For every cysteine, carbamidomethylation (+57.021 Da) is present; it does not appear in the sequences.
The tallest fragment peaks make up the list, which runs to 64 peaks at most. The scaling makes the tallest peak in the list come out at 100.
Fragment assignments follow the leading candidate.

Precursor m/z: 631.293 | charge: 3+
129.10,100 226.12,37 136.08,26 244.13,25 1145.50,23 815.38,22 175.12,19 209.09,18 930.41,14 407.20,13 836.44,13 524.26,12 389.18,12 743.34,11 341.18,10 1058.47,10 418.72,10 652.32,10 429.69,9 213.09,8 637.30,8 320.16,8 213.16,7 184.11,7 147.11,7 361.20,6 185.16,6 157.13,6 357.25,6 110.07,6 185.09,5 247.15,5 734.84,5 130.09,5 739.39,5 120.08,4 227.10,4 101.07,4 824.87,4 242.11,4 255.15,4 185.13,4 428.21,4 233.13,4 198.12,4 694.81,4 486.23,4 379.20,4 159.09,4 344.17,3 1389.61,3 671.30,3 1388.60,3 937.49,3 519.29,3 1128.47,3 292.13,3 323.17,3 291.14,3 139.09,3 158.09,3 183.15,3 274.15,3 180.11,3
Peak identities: y1 (175.12), y2 (361.20), y3 (524.26), y4 (652.32), y5 (815.38), y6 (930.41), y7 (1058.47), y8 (1145.50), y9++ (637.30), y10++ (694.81), y11++ (743.34), y12++ (824.87), b2 (244.13), b3 (407.20), y1-NH3 (158.09), y2-NH3 (344.17), y8-NH3 (1128.47), y11-NH3++ (734.84), b2-H2O (226.12), b2-NH3 (227.10), b3-H2O (389.18), b4-H2O (486.23), a3 (379.20), int. PD-CO (185.09), int. PD (213.09), int. YQ (292.13), int. PDK (341.18), int. PDKS (428.21), int. PDKSQD (671.30), immonium Q (101.07), immonium Y (136.08), immonium W (159.09)
Peptide call: DKYPDKSQDYQYWR - 99%
Calculated monoisotopic mass: 1890.8537 Da | Intensity explained: 54% | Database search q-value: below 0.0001 | From protein: ATP-binding cassette sub-family F member 2 (NCU08920, Q1K670) | Location: 482-495 | Neutral mass: 1890.857 Da

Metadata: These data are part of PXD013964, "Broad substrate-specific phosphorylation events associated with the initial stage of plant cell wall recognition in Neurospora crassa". The specimen is from Neurospora crassa. Sample conditions: strain: FGSC 2489; genotype: wild type; medium: Vogel's salts, pre-grown on 2% sucrose; treatment: D-xylose; dose: 2 mM; time: 2 minute. Protease for the digest: trypsin. Analysis was carried out on Q Exactive.